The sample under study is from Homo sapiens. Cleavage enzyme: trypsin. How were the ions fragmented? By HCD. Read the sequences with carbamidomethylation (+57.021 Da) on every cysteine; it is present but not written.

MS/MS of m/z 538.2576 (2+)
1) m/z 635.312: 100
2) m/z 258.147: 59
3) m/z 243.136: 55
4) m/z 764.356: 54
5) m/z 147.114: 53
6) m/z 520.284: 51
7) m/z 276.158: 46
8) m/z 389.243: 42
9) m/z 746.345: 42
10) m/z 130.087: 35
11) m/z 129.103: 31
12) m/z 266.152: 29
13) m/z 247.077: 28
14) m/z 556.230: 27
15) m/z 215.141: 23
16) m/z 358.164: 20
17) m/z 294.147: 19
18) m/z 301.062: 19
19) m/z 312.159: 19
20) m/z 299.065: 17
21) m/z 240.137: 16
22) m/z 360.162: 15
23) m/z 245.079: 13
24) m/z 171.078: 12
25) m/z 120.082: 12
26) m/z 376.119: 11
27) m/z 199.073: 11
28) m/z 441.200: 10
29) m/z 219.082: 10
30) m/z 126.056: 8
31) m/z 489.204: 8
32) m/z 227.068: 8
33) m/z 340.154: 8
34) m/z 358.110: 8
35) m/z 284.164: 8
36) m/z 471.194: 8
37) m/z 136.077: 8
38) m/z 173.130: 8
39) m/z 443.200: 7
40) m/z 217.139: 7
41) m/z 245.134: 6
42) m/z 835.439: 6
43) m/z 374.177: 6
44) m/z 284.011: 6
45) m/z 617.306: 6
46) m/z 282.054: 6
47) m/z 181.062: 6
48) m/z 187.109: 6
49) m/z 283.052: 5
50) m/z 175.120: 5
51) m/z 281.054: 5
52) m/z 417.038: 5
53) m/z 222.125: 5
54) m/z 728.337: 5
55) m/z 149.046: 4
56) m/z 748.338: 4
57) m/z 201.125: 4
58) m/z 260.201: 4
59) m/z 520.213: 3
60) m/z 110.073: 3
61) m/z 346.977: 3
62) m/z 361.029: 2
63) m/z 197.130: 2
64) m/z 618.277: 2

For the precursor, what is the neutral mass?
M = (m/z − 1.00728) × 2 = 1074.501 Da.

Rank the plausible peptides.
[Gln->pyro-Glu]-QSLEDMLEK (prob. 0.99)

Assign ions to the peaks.
y1-H2O at 129.103, y1-NH3 at 130.087, y1 at 147.114, a2 at 171.078, int. SL-CO at 173.130, b2-H2O at 181.062, b2 at 199.073, int. SL at 201.125, int. LE-CO at 215.141, int. ML-CO at 217.139, int. DM-CO at 219.082, int. ED-H2O at 227.068, int. LE at 243.136, int. ED at 245.079, int. ML at 245.134, int. DM at 247.077, y2-H2O at 258.147, y2 at 276.158, a3 at 284.164, b3-H2O at 294.147, b3 at 312.159, int. LED-H2O at 340.154, int. EDM-H2O at 358.110, int. LED at 358.164, int. DML at 360.162, int. MLE at 374.177, int. EDM at 376.119, y3 at 389.243, b4 at 441.200, int. LEDM at 489.204, y4 at 520.284, b5 at 556.230, y5-H2O at 617.306, y5 at 635.312, y6-H2O at 746.345, y6 at 764.356